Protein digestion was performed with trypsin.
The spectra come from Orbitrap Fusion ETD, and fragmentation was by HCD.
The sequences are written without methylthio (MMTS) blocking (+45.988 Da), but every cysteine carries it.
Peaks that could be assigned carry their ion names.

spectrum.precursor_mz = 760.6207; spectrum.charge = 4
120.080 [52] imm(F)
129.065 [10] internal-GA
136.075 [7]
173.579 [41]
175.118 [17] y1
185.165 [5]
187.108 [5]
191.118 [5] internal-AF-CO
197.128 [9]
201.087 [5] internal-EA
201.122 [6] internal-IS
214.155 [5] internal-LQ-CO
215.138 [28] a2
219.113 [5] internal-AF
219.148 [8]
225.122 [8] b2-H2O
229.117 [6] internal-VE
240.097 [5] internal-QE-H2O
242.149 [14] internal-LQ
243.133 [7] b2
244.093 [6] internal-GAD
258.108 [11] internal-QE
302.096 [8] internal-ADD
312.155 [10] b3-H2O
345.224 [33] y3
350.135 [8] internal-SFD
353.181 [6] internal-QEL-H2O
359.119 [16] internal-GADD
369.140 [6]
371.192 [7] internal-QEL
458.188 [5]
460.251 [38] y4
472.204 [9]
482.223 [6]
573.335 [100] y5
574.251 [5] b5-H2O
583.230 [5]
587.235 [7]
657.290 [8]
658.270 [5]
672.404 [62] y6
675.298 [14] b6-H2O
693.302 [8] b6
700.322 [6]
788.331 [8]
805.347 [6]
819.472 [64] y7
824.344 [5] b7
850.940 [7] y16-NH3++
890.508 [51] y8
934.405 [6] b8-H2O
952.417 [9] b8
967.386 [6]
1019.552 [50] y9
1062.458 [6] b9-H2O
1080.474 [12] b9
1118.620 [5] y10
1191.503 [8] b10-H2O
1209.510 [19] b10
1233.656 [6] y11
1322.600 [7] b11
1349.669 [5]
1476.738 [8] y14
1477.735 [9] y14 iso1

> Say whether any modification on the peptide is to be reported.
None to report.

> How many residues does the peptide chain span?
Peptide length = 27 residues.

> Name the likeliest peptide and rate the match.
EISFDTMQQELQIGADDVEAFVIDAVR
Probability correct: 99%

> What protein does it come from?
Eukaryotic translation initiation factor 3 subunit M (Eif3m, Q99JX4), residues 291 to 317.

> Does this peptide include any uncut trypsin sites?
Zero.

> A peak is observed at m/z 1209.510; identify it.
m/z 1209.510 is assigned as b10, that is, the first 10 residues (EISFDTMQQE), charge 1+.

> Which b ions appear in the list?
b2, b6, b7, b8, b9, b10 and b11.